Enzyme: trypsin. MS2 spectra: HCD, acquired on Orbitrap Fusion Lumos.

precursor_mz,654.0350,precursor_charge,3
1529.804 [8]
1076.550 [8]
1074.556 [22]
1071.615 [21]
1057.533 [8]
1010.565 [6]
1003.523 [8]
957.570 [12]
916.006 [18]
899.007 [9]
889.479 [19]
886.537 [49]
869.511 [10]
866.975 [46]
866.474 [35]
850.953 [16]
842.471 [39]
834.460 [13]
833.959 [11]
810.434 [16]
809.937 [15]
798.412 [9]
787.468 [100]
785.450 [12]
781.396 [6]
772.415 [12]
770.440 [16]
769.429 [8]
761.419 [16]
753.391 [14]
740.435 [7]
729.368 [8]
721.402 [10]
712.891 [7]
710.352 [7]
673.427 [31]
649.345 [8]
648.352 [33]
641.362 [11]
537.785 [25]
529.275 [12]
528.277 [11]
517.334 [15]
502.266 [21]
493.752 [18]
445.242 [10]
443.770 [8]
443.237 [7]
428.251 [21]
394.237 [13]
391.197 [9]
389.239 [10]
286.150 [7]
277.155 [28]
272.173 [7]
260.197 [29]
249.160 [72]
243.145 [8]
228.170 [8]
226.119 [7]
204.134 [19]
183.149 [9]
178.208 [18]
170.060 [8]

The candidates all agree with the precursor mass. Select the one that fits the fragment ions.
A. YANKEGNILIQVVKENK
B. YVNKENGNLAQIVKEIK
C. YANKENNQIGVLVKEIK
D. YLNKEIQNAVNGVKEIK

D, peptide YLNKEIQNAVNGVKEIK.

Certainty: firm, 99%
What each peak is:
- 260.197: y2
- 389.239: y3
- 517.334: y4
- 673.427: y6
- 787.468: y7
- 394.237: y7^2+
- 886.537: y8
- 443.770: y8^2+
- 957.570: y9
- 1071.615: y10
- 721.402: y13^2+
- 785.450: y14^2+
- 842.471: y15^2+
- 899.007: y16^2+
- 277.155: b2
- 391.197: b3
- 761.419: b6
- 889.479: b7
- 445.242: b7^2+
- 1003.523: b8
- 502.266: b8^2+
- 1074.556: b9
- 537.785: b9^2+
- 850.953: b15^2+
- 770.440: y7-NH3
- 869.511: y8-NH3
- 712.891: y13-NH3^2+
- 833.959: y15-NH3^2+
- 493.752: b8-NH3^2+
- 1057.533: b9-NH3
- 529.275: b9-NH3^2+
- 249.160: a2
- 648.352: parent-NH3^3+
- 228.170: int(VK)
- 243.145: int(NK)
- 834.460: y15-NH3^2+ isotope